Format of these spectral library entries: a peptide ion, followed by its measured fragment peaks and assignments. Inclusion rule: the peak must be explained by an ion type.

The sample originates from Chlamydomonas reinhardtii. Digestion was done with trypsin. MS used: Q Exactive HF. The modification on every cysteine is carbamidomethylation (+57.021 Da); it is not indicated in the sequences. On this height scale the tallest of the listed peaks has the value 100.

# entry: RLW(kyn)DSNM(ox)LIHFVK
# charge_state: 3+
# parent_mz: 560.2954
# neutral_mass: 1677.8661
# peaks
110.072  10.0 "imm. H"
120.081  8.9 "imm. F"
129.102  7.8 "y1-H2O"
130.086  7.6 "y1-NH3"
147.113  7.8 "y1"
270.192  5.7 "b2"
393.249  20.0 "y3"
453.695  9.5 "b7-NH3(2+)"
460.260  6.8 "b3"
462.206  8.2 "b7(2+)"
512.297  5.4 "y4-H2O"
530.307  58.6 "y4"
575.293  61.6 "b4"
643.390  49.7 "y5"
662.328  12.4 "b5"
756.481  13.3 "y6"
776.366  100.0 "b6"
859.406  35.3 "b7-CH4SO"
END
Match probability: 0.90

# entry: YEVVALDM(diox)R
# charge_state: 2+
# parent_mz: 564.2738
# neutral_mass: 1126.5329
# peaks
136.076  15.1 "imm. Y"
158.092  1.3 "y1-NH3"
175.119  7.6 "y1"
201.124  1.5 "internal EV-CO"
229.118  1.5 "internal EV"
265.118  31.2 "a2"
270.182  1.6 "internal VVA"
279.066  1.6 "internal DM(diox)"
293.113  44.2 "b2"
300.158  1.1 "internal ALD"
321.121  4.1 "y2-NH3"
338.149  40.7 "y2"
392.182  8.9 "b3"
436.149  8.1 "y3-NH3"
453.175  7.9 "y3"
549.233  6.0 "y4-NH3"
566.259  16.9 "y4"
620.267  4.4 "y5-NH3"
637.297  78.0 "y5"
736.365  83.7 "y6"
835.432  100.0 "y7"
946.462  7.7 "y8-H2O"
964.468  23.8 "y8"
END
Match probability: 0.90

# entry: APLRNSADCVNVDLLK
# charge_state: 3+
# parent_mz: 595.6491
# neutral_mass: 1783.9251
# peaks
129.103  6.1 "y1-H2O"
147.113  5.5 "y1"
260.198  4.7 "y2"
329.147  12.0 "internal NVD"
373.282  4.1 "y3"
413.209  3.5 "b8(2+)"
442.228  5.8 "internal NVDL"
488.302  5.8 "y4"
587.383  6.4 "y5"
639.355  7.8 "b6"
701.426  44.5 "y6"
710.394  7.3 "b7"
763.366  9.9 "b14(2+)"
800.480  14.7 "y7"
825.429  100.0 "b8"
985.460  10.8 "b9"
END
Match probability: 0.99